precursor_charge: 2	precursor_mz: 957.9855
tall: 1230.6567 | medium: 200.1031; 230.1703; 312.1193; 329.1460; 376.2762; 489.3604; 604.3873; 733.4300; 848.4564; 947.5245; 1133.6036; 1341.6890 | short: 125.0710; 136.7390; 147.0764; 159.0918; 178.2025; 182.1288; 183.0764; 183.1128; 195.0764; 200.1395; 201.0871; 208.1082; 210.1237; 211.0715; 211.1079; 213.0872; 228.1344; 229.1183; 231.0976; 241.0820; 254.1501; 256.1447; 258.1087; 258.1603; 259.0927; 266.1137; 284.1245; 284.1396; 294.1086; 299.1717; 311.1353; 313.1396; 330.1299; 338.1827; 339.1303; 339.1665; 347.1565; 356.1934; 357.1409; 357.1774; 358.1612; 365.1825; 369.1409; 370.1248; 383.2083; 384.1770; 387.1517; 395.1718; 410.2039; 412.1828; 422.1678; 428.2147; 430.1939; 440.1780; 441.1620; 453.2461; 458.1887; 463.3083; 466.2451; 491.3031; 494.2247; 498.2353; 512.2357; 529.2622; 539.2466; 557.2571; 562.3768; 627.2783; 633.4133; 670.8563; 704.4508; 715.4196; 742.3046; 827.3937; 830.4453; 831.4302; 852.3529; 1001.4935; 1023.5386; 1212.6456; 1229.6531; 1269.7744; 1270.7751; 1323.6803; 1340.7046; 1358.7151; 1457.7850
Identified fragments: 159.0918 (Imm-W) | 183.0764 (internal EA-H2O) | 200.1031 (internal AQ) | 200.1395 (internal QV-CO) | 201.0871 (internal EA) | 228.1344 (internal QV) | 229.1183 (internal DL) | 230.1703 (whole tag) | 231.0976 (a(2)) | 241.0820 (b(2)-H2O) | 256.1447 (internal PW-CO) | 259.0927 (b(2)) | 284.1396 (internal PW) | 299.1717 (internal AQV) | 311.1353 (internal EAQ-H2O) | 312.1193 (b(3)-H2O) | 329.1460 (internal EAQ) | 330.1299 (b(3)) | 356.1934 (internal QVQ) | 358.1612 (internal EDL) | 376.2762 (y(1)) | 383.2083 (internal PWV) | 428.2147 (internal EAQV) | 430.1939 (a(4)) | 440.1780 (b(4)-H2O) | 441.1620 (b(4)-NH3) | 453.2461 (internal QVQP) | 458.1887 (b(4)) | 489.3604 (y(2)) | 498.2353 (internal PWVD) | 529.2622 (a(5)) | 539.2466 (b(5)-H2O) | 557.2571 (b(5)) | 604.3873 (y(3)) | 627.2783 (internal PWVDE) | 670.8563 (y(9)-H2O++) | 715.4196 (y(4)-H2O) | 733.4300 (y(4)) | 742.3046 (internal PWVDED) | 830.4453 (y(5)-H2O) | 831.4302 (y(5)-NH3) | 848.4564 (y(5)) | 947.5245 (y(6)) | 1133.6036 (y(7)) | 1212.6456 (y(8)-H2O) | 1230.6567 (y(8)) | 1340.7046 (y(9)-H2O) | 1341.6890 (y(9)-NH3) | 1358.7151 (y(9)) | 1457.7850 (y(10))
ID: EEAQVQPWVDEDLK(tmt) (high, 99%)
Formula: C82[13C]4H132N19[15N]O29; Error: -0.5 ppm; Matched intensity: 82%; Bond coverage: 12 of 13; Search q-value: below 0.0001; Protein match: Iodotyrosine deiodinase 1 (Iyd, Q9DCX8); Measured neutral mass: 1913.956 Da; Order taken from the database: none

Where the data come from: The sample was taken from Mus musculus. The sample: run type: fraction series; material: liver; genotype: Hlcs floxed; time: 24 h fasted; tmt mix: eGFP-injected control and iCre-injected Hlcs liver knockout; fraction: 3. Digest: trypsin. Data were collected with HCD fragmentation on Orbitrap Fusion Lumos.